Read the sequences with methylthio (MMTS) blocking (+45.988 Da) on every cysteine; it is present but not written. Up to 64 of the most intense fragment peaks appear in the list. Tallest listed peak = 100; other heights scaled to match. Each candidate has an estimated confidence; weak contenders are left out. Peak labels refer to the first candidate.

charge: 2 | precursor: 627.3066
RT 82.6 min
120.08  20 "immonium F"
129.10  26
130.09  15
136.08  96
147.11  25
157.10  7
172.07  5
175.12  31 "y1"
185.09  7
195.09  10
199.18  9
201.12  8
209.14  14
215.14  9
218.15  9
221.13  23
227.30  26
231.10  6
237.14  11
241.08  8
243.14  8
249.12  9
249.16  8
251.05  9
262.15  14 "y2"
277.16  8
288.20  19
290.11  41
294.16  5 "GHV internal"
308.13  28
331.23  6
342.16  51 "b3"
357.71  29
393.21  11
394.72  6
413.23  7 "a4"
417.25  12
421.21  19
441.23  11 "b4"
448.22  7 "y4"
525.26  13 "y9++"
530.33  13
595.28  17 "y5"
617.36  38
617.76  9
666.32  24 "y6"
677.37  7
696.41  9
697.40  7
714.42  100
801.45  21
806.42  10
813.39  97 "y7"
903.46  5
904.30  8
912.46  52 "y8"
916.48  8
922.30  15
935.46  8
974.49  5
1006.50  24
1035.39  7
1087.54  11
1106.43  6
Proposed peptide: FGHVFAFGESR
Posterior probability: 0.99
Modifications: none
Formula: C59H80N16O15
Theoretical neutral mass: 1252.5989 Da
Precursor mass error: -0.2 ppm
Matched intensity: 29%
Cleavages seen: 8 of 10
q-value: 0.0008
Measured neutral mass: 1252.599 Da
Order not shown by the fragments: F1-G2, G8-E9

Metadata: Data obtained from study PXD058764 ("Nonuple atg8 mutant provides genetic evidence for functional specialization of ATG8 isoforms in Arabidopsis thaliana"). Species: Arabidopsis thaliana. Sample details: strain: Col-0; material: seedlings, 7-day-old; extract: streptavidin pull-down of biotinylated proteins, on-bead trypsin digest. Cleaved with trypsin. Setup: Orbitrap Exploris 480, HCD.